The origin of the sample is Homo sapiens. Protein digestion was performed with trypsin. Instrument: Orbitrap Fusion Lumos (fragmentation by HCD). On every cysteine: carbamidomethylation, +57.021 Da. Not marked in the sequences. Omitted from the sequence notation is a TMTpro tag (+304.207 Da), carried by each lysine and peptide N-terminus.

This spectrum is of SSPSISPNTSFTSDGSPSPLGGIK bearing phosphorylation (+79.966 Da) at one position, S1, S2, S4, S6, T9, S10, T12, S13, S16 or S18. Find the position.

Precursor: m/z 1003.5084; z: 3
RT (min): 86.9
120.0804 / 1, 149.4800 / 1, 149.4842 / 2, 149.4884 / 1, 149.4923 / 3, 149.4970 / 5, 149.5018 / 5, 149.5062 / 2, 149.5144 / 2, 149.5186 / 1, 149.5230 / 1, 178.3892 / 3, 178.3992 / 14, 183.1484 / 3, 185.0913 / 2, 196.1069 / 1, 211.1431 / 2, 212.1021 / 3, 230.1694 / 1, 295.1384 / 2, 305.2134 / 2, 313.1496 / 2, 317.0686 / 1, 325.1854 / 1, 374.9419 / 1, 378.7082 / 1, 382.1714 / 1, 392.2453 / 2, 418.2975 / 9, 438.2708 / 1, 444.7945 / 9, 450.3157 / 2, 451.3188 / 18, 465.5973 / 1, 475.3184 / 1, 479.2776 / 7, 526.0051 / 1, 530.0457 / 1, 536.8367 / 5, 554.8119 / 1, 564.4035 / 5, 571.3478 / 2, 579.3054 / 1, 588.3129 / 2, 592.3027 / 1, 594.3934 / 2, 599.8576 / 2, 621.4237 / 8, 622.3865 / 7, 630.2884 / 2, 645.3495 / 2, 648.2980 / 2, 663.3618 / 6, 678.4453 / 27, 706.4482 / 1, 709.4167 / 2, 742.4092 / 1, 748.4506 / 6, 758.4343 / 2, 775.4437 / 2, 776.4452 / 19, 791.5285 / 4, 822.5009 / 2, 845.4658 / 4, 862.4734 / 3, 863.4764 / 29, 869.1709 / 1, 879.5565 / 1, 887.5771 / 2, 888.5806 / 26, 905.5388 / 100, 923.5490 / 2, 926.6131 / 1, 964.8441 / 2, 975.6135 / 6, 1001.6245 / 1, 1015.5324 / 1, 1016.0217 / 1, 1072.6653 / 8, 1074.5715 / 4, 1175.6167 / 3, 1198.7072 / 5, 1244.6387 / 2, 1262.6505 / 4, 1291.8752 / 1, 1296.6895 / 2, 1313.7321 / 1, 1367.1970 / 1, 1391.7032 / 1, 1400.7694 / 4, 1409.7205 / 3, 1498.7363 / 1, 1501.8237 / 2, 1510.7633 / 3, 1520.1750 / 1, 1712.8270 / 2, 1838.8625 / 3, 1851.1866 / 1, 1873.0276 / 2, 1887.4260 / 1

For y8++ at 536.8367, y7+ at 975.6135 and y8+ at 1072.6653, S16 gives a match and placement on S18 gives none. The ion evidence from y10+ at 1296.6895 and b14+ at 1712.8270 matches a modified S16 and not a modification on S13. y10+ at 1296.6895, b12+ at 1510.7633 and b14+ at 1712.8270 can be matched with the modification on S16, but not with it on T12. The peptide is SSPSISPNTSFTSDGS(ph)PSPLGGIK, with the modification on S16.

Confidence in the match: near certain
Labelled peaks:
- y1+, 451.3188
- y2+, 564.4035
- y3+, 621.4237
- y4+, 678.4453
- y5+, 791.5285
- y6+, 888.5806
- y6++, 444.7945
- y7+, 975.6135
- y8+, 1072.6653
- y8++, 536.8367
- y10+, 1296.6895
- y12+, 1498.7363
- b1+, 392.2453
- b2+, 479.2776
- b4+, 663.3618
- b5+, 776.4452
- b6+, 863.4764
- b8+, 1074.5715
- b9+, 1175.6167
- b10+, 1262.6505
- b11+, 1409.7205
- b12+, 1510.7633
- b14+, 1712.8270
- y9-H3PO4++, 571.3478
- y10-H3PO4+, 1198.7072
- y10-H3PO4++, 599.8576
- y11-H3PO4+, 1313.7321
- y12-H3PO4+, 1400.7694
- y13-H3PO4+, 1501.8237
- b4-H2O+, 645.3495
- b5-H2O+, 758.4343
- b6-H2O+, 845.4658
- b10-H2O+, 1244.6387
- b11-H2O+, 1391.7032
- b16-H3PO4+, 1838.8625
- a5+, 748.4506
- internal PL-CO, 183.1484
- internal SP, 185.0913
- internal PL, 211.1431
- internal PN, 212.1021
- internal PNT-H2O, 295.1384
- internal PNT, 313.1496
- internal PLGG, 325.1854
- internal PLGGI, 438.2708
- internal PNTSFT, 648.2980
- immonium F, 120.0804
- intact tag, 305.2134